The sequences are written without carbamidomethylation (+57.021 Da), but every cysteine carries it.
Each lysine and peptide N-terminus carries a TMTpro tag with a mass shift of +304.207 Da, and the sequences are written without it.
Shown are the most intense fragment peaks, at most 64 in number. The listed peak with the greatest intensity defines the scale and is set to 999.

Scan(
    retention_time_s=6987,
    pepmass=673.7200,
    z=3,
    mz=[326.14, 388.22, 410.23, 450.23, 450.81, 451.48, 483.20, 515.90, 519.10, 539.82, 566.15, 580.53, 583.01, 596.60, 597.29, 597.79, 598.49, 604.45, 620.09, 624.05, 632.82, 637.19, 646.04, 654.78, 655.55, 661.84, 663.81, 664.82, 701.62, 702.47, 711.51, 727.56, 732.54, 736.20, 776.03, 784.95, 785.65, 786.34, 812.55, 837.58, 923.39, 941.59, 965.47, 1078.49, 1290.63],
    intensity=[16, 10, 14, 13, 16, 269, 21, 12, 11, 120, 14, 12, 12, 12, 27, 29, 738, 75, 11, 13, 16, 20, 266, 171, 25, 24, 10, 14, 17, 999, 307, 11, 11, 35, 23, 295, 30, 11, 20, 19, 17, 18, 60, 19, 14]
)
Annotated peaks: 451.48 is y1; 483.20 is b6++; 539.82 is b7++; 598.49 is y2; 604.45 is b8++; 646.04 is b9-H2O++; 654.78 is b9++; 702.47 is b10-H2O++; 711.51 is y3; 736.20 is b4; 776.03 is b11-H2O++; 784.95 is b11++; 812.55 is y4; 965.47 is b6
Candidates:
- CTGLTQIETLFK, probability 0.99
Calculated mass: 2018.1367 Da
Intensity explained: 87%
Organism: Mus musculus
Neutral mass: 2018.138 Da
Cleavage: one end was not made by the enzyme
Order taken from the database: C1-L4, T5-Q6

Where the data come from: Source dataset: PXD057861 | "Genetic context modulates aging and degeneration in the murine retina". Material from Mus musculus was analysed. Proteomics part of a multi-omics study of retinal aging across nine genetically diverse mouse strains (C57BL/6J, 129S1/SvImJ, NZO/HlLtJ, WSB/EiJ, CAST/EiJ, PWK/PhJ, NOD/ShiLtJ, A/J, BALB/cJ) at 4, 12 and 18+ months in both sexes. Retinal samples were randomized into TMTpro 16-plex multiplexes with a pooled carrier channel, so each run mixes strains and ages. Sample conditions: material: retina; mixed conditions: nine mouse strains at 4, 12 and 18 months, both sexes, plus pooled carrier channel. The peptides result from digestion with trypsin. Instrument: Orbitrap Eclipse (fragmentation by CID). Fragment m/z values are accurate only to about 0.5.